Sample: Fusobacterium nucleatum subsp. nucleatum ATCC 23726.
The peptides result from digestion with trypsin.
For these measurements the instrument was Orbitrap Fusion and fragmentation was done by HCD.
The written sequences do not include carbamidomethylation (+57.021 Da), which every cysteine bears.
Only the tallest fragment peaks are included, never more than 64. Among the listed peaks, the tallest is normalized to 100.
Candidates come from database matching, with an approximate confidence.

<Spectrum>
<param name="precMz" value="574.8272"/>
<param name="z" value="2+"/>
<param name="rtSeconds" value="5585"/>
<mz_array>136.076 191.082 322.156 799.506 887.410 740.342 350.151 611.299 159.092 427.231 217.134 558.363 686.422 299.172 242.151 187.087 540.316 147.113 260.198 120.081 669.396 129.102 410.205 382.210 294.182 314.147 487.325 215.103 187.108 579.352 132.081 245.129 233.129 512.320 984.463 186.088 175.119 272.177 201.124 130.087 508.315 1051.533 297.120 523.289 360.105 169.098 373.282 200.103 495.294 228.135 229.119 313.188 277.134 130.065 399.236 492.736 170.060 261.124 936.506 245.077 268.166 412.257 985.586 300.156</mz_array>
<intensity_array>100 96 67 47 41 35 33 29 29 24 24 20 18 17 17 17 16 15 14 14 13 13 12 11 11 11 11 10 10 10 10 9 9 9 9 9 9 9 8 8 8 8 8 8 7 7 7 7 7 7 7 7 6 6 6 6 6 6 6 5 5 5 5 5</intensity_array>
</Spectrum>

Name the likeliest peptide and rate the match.
YWLQANILK
Estimated confidence: 0.99

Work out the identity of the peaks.
| m/z | ion |
|---|---|
| 129.102 | y1-H2O |
| 130.087 | y1-NH3 |
| 136.076 | imm(Y) |
| 147.113 | y1 |
| 159.092 | imm(W) |
| 260.198 | y2 |
| 299.172 | int. ANI |
| 313.188 | int. LQA |
| 314.147 | int. QAN |
| 322.156 | a2 |
| 350.151 | b2 |
| 373.282 | y3 |
| 412.257 | int. ANIL |
| 427.231 | int. LQAN |
| 487.325 | y4 |
| 558.363 | y5 |
| 669.396 | y6-NH3 |
| 686.422 | y6 |
| 799.506 | y7 |
| 985.586 | y8 |
Probably co-isolated: YPFEGMFTR [z=2] - y1 175.119, b2 261.124, y5 611.299, y6 740.342, y7 887.410, y8 984.463